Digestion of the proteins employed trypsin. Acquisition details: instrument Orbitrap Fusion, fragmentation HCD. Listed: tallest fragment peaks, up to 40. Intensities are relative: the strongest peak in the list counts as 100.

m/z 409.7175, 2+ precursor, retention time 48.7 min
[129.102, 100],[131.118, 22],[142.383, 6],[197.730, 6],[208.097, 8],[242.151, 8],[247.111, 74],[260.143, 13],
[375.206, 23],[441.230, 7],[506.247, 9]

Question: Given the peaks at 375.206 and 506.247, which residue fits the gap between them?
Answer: Difference 131.041, in line with methionine (M) (residue mass 131.040).

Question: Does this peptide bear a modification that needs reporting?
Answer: Modifications to report: none.

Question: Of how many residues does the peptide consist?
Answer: A total of 7 residues.

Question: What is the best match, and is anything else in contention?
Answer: IQAMKPM [99%]

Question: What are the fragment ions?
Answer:
247.11 → y2
375.21 → y3
506.25 → y4
242.15 → b2
260.14 → int(MK)

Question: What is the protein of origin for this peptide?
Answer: ADP-ribosylation factor-like protein 6-interacting protein 4 (ARL6IP4, Q66PJ3), residues 166 to 172.

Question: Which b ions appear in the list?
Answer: b2.